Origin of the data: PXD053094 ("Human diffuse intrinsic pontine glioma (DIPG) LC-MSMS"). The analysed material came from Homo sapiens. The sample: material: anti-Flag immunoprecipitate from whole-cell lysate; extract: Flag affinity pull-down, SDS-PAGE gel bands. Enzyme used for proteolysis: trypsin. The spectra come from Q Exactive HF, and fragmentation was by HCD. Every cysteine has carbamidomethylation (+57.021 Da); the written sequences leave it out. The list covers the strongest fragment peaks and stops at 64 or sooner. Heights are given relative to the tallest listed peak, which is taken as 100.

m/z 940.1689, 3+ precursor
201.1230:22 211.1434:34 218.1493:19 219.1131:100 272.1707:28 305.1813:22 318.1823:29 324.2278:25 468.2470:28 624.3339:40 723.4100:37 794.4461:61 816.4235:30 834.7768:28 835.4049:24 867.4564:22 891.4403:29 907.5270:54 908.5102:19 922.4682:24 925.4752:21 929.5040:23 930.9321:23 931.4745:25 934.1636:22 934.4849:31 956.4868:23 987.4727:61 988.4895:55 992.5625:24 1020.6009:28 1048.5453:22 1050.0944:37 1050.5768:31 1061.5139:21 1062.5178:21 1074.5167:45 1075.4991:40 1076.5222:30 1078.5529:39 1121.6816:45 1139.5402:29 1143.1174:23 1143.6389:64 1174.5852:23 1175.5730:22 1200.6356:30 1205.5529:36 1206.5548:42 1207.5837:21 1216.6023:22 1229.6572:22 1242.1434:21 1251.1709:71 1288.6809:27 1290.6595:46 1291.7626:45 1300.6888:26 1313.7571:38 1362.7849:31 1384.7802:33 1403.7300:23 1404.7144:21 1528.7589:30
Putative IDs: unidentified